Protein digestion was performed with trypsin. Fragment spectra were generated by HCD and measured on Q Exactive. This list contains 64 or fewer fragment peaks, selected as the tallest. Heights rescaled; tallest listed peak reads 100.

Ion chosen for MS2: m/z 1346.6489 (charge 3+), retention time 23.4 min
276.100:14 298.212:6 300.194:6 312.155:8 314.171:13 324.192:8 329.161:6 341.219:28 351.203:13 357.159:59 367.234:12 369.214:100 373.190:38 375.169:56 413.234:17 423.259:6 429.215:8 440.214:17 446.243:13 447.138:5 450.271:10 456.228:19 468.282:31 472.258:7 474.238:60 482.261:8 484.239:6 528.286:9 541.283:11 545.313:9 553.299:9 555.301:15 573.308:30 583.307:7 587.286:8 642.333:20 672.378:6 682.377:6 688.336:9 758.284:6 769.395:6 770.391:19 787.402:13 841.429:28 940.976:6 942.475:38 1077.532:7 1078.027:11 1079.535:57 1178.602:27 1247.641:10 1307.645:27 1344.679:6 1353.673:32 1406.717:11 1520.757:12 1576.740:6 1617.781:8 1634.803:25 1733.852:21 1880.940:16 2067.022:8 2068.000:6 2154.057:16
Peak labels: 541.283 (y4), 642.333 (y5 +T), 770.391 (y6 +Q), 841.429 (y7 +A), 942.475 (y8 +T), 1079.535 (y9 +H), 1178.602 (y10 +V), 1307.645 (y11 +E), 1406.717 (y12 +V), 1520.757 (y13 +N), 1634.803 (y14 +N), 1880.940 (y16 +FV), 940.976 (y16^2+), 2067.022 (y17 +W), 2154.057 (y18 +S), 1077.532 (y18^2+), 1247.641 (y21^2+ +VQI), 1353.673 (y23^2+ +PD), 1576.740 (y27^2+), 375.169 (b3 +VTC[+71.0371]), 474.238 (b4 +V), 573.308 (b5 +V), 672.378 (b6 +V), 787.402 (b7 +D), 1617.781 (y14-NH3), 1344.679 (y23-H2O^2+), 357.159 (b3-H2O), 456.228 (b4-H2O), 555.301 (b5-H2O), 769.395 (b7-H2O), 446.243 (a4), 545.313 (a5), 276.100 (TC[+71.0371] internal), 298.212 (VVV internal), 312.155 (PDV internal), 314.171 (VVD internal), 341.219 (VQI internal), 373.190 (C[+71.0371]VV internal), 440.214 (PDVQ internal), 447.138 (SEDD internal), 472.258 (C[+71.0371]VVV internal), 553.299 (PDVQI internal), 1078.027 (y18^2+ M+1)
ID: VTC[+71.0371]VVVDVSEDDPDVQISWFVNNVEVHTAQTQTHR (0.70)
Measured neutral mass: 4036.925 Da